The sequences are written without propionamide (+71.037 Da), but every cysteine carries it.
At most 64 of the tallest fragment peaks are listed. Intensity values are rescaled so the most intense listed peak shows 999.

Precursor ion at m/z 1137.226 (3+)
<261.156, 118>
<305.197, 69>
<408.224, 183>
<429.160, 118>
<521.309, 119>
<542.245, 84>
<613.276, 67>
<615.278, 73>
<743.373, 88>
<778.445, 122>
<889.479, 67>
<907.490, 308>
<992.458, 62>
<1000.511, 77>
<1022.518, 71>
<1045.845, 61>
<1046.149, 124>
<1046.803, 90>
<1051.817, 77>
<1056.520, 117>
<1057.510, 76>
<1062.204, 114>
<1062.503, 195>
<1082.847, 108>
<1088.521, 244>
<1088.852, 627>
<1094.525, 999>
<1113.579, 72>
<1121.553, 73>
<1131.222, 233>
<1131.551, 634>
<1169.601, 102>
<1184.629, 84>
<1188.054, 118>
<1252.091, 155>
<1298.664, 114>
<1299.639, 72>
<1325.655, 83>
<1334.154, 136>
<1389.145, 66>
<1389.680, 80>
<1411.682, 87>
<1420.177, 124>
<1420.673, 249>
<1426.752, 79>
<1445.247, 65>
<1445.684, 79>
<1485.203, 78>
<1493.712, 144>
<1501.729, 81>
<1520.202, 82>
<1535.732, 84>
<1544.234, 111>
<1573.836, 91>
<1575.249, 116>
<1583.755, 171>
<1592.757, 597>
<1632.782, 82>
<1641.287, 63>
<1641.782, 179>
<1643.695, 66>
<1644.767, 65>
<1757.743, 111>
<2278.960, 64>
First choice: KPPTFGDASVIALELLNSGYEFDEGSIIFNK with a potassium ion in place of a proton (+37.956 Da); the site is not settled
Assignment confidence: 90%
Protein: ATP synthase F(1) complex subunit gamma, mitochondrial (ATP5F1C, P36542)
Peaks accounted for: 261.156 [y2], 305.197 [b3-H2O], 408.224 [y3], 521.309 [y4], 615.278 [internal PPTFGD], 743.373 [b7], 778.445 [y7], 889.479 [y8-H2O], 907.490 [y8], 992.458 [y17 2+], 1000.511 [b10], 1022.518 [y9], 1094.525 [y30 3+], 1131.222 [prec-H2O 3+], 1131.551 [prec-NH3 3+], 1184.629 [b12], 1252.091 [b23 2+], 1334.154 [y24 2+], 1420.177 [y26 2+], 1420.673 [y26 2+ isotope], 1426.752 [b14], 1485.203 [y27-NH3 2+], 1493.712 [y27 2+], 1501.729 [b28 2+], 1535.732 [y28-NH3 2+], 1544.234 [y28 2+], 1575.249 [b29 2+], 1583.755 [y29-H2O 2+], 1592.757 [y29 2+], 1632.782 [y30-NH3 2+], 1641.287 [y30 2+], 1641.782 [y30 2+ isotope], 1643.695 [y14], 1757.743 [y15]

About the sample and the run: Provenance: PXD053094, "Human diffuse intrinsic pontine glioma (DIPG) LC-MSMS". The origin of the sample is Homo sapiens. Experimental condition: material: anti-Flag immunoprecipitate from whole-cell lysate; extract: Flag affinity pull-down, SDS-PAGE gel bands. The peptides come from proteins digested with trypsin. Spectra were recorded on Q Exactive HF using HCD fragmentation.